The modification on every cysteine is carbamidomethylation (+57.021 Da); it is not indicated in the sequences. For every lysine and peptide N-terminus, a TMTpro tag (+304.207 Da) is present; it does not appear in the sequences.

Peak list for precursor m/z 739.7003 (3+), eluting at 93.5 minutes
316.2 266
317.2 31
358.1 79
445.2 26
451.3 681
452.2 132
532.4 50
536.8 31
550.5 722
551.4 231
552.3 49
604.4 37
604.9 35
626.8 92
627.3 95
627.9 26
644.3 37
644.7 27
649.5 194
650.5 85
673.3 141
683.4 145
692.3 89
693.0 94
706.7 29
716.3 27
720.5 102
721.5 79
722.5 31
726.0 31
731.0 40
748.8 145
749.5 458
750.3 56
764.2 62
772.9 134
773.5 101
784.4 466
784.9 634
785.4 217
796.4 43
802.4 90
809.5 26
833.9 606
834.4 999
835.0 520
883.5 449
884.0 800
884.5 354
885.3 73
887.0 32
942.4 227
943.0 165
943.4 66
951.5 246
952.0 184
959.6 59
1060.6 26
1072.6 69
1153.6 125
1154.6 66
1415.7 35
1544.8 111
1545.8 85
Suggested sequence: DTDIPLLNTQEPMEPAE
Match probability: 0.90
Modifications: only the fixed ones | Molecular formula: C89[13C]7H154N20[15N]2O35S | Calculated mass: 2216.0843 Da | Precursor mass error: -2.4 ppm | Cleavages seen: 8 of 16 | Measured neutral mass: 2216.079 Da
Interpreted peaks: y_3+ 316.2 | y_4+ 445.2 | y_6+ 673.3 | y_7+ 802.4 | b_4+ 749.5 | b_6+ 959.6 | b_7+ 1072.6 | b_9++ 644.3 | b_10+ 1415.7 | b_11+ 1544.8 | b_11++ 772.9 | b_13++ 887.0 | b_14++ 951.5 | y_7-H2O+ 784.4 | b_14-H2O++ or b_6-NH3+ 942.4 | b_4+ 13C 750.3 | b_11+ 13C 1545.8

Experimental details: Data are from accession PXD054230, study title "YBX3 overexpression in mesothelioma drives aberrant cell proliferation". Sample from Homo sapiens. The sample: material: cultured cells; mixed conditions: mesothelioma patient-derived cell lines 7T, 8T, 13T and healthy primary control cells. Cleaved with trypsin. The instrument in this experiment was Orbitrap Fusion Lumos; ions were fragmented by CID. Fragments were measured at unit resolution, so match them within 0.5 m/z.